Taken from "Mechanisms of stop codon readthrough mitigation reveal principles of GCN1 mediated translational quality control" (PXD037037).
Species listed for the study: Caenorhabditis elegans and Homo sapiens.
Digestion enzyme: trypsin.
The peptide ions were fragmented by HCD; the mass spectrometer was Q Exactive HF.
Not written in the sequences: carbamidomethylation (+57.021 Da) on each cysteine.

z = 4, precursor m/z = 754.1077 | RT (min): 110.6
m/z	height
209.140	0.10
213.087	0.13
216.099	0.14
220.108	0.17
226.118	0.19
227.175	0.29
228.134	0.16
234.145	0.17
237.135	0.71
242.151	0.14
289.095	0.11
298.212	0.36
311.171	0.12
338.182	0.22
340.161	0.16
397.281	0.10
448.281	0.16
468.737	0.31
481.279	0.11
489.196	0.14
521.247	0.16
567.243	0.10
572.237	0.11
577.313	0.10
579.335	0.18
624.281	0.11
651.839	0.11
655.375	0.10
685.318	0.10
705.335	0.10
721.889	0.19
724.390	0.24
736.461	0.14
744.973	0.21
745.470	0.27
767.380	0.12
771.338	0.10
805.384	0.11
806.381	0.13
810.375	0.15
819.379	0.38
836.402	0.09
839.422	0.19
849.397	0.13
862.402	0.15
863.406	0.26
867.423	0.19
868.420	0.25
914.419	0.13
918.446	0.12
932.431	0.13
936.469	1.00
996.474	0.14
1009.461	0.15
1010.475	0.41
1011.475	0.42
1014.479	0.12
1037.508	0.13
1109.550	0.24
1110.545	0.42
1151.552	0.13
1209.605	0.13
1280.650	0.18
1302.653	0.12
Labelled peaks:
| m/z | ion |
|---|---|
| 209.140 | a2 |
| 213.087 | internal PD |
| 216.099 | internal NT |
| 226.118 | internal PQ |
| 234.145 | y2 |
| 237.135 | b2 |
| 242.151 | internal LQ |
| 289.095 | internal QC |
| 338.182 | b3 |
| 340.161 | internal NPQ |
| 448.281 | y4 |
| 468.737 | y8++ |
| 489.196 | internal PDFE |
| 577.313 | y5 |
| 579.335 | b5 |
| 724.390 | y6 |
| 810.375 | b14-H2O++ |
| 819.379 | b14++ |
| 839.422 | y7 |
| 849.397 | b7-H2O |
| 867.423 | b7 |
| 918.446 | y8-H2O |
| 936.469 | y8 |
| 996.474 | b8-H2O |
| 1014.479 | b8 |
| 1037.508 | y9 |
| 1109.550 | b9-H2O |
| 1110.545 | b9-NH3 |
| 1151.552 | y10 |
Possible identities:
#1 VHTLQCQFLDSHGNPQNTPDFETLSK (99%)
Chemical formula: C130H197N37O44S
Calculated monoisotopic mass: 3012.4036 Da
Precursor error: -0.6 ppm
Share of listed intensity explained: 52%
Bonds covered: 14 of 25
Protein match: Chondroitin proteoglycan 4 domain-containing protein (gldi-5, Q17966)
Protein positions: 312-337
Species: Caenorhabditis elegans
Residues whose order the peaks leave open: V1-H2, L4-Q5, C6-Q7, L9-N14, P15-Q16, T23-L24, S25-K26